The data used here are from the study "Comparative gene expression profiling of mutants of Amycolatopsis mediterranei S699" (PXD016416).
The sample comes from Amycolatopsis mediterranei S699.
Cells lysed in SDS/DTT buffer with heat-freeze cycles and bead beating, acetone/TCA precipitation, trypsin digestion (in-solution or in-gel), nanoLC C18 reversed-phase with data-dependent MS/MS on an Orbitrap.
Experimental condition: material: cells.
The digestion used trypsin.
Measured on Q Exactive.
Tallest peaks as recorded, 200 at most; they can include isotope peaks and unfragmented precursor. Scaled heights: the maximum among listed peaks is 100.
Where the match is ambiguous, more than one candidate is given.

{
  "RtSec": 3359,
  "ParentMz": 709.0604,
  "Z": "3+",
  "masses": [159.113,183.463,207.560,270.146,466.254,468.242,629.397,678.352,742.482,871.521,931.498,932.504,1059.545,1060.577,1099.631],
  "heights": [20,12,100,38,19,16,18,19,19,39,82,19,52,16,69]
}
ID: SVTVPLEQLVGAPGVDFLQR
Conf.: low, 60%
Could also be: n/a
Observed mass: 2124.159 Da
Fragment ions:
931.498  y8
1059.545  y10
270.146  b3-H2O
159.113  a2
932.504  y8 isotope
678.352  y5
466.254  y8 2+
468.242  int. PLEQ